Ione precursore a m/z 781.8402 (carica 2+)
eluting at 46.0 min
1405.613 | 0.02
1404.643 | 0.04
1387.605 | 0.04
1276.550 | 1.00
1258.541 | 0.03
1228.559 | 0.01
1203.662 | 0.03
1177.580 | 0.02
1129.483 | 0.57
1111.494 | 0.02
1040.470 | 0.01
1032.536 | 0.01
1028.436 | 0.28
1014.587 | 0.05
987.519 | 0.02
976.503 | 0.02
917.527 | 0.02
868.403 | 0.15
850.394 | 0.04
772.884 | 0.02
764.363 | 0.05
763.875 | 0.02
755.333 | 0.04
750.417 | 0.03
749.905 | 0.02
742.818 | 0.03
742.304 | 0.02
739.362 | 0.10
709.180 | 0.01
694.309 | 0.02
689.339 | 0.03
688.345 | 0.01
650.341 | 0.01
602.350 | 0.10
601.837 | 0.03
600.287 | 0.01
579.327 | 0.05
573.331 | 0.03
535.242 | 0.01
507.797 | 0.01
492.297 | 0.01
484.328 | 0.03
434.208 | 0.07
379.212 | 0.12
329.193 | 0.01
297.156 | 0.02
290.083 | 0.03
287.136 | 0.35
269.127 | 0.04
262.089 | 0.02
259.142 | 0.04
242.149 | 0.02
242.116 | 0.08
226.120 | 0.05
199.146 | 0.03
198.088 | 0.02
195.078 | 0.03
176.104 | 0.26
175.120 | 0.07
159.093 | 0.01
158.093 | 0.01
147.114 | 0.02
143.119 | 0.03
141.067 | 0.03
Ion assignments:
158.093  y(1)-17
175.120  y(1)
259.142  a(2)
262.089  int. TC[Carbamidomethyl]
269.127  b(2)-18
287.136  b(2)
290.083  int. C[Carbamidomethyl]E
379.212  y(3)
434.208  b(3)
492.297  y(4)
579.327  y(5)
739.362  y(6)
850.394  y(7)-18
868.403  y(7)
1028.436  y(8)
1129.483  y(9)
1258.541  y(10)-18
1276.550  y(10)
1387.605  y(11)-17
Leading candidate: [Carbamidomethyl]-TQFTC[Carbamidomethyl]EC[Carbamidomethyl]SIGFR
Match probability: 70%
Observed mass: 1561.666 Da

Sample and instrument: The sample was taken from Homo sapiens. Experimental condition: material: laser-microdissected glomeruli (FFPE kidney biopsy); clinical group: C3 glomerulonephritis. Digestion was done with trypsin.